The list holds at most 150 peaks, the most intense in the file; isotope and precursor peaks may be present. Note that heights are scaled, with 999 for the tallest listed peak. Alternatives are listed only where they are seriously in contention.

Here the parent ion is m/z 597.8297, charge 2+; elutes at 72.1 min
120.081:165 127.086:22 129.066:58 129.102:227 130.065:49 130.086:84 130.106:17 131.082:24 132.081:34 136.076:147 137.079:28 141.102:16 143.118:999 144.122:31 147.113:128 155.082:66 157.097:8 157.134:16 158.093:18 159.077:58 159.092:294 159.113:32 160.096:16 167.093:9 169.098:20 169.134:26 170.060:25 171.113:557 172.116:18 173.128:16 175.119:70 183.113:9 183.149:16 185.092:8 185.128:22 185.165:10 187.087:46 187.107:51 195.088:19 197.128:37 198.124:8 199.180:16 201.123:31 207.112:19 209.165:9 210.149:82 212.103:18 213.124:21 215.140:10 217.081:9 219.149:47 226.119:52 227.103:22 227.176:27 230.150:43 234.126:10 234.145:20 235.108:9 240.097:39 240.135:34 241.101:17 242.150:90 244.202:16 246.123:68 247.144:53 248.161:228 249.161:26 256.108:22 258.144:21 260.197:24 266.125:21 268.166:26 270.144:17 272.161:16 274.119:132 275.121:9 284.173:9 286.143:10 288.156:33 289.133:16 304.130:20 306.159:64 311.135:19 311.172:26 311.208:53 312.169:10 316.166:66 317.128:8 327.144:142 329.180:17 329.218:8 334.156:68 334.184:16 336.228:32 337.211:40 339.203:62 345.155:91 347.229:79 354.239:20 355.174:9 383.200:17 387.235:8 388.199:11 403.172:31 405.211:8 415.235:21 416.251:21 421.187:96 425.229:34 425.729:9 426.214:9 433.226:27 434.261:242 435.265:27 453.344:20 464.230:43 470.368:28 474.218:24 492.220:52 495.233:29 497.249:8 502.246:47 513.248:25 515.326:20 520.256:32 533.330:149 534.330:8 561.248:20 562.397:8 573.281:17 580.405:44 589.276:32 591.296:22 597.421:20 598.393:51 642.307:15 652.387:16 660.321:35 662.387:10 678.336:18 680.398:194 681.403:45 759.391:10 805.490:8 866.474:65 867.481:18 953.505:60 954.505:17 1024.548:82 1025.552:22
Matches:
- AVASWFVSVTK: very strong, 99%
Theoretical neutral mass: 1193.6445 Da
Cleavages seen: 9 of 10
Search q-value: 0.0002
Taxon: Treponema denticola
Neutral mass: 1193.645 Da
Stretches of unproven order: A1-V2
Peak identities: 143.118 = a2, 171.113 = b2, 159.092 = immonium W, 434.261 = y4, 248.161 = y2, 129.102 = y1-H2O, 680.398 = y6, 120.081 = immonium F, 533.330 = y5, 327.144 = internal ASW-H2O, 274.119 = internal SW, 147.113 = y1, 421.187 = internal SWF, 345.155 = internal ASW, 242.150 = b3, 130.086 = y1-NH3, 1024.548 = y9, 347.229 = y3, 246.123 = internal SW-CO, 334.156 = internal WF, 866.474 = y7, 306.159 = internal WF-CO, 953.505 = y8, 159.077 = internal AS, 247.144 = internal FV, 187.107 = internal VS, 219.149 = internal FV-CO, 681.403 = y6 13C, 230.150 = y2-H2O, 425.229 = y7-NH3²⁺, 240.135 = internal VAS-H2O, 288.156 = internal SVT, 520.256 = internal SWFV, 159.113 = internal VS-CO, 144.122 = a2 13C, 201.123 = internal VT, 433.226 = internal WFV, 435.265 = y4 13C, 249.161 = y2 13C, 311.172 = b4-H2O, 131.082 = internal AS-CO, 1025.552 = y9 13C, 256.108 = internal SW-H2O, 416.251 = y4-H2O, 258.144 = internal VAS, 169.098 = internal VS-H2O, 867.481 = y7 13C, 172.116 = b2 13C, 270.144 = internal SVT-H2O, 954.505 = y8 13C, 329.180 = b4, 130.106 = y1-H2O 13C, 160.096 = immonium W 13C, 173.128 = internal VT-CO, 662.387 = y6-H2O, 275.121 = internal SW 13C, 183.113 = internal VT-H2O, 425.729 = y7-NH3²⁺ 13C, 329.218 = y3-H2O, 534.330 = y5 13C, 497.249 = b5-H2O

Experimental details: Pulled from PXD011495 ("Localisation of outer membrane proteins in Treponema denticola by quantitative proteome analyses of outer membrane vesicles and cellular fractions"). This sample is of Treponema denticola ATCC 35405 origin. Sample details: strain: ATCC 35405. The peptides come from proteins digested with trypsin. Source instrument: Q Exactive.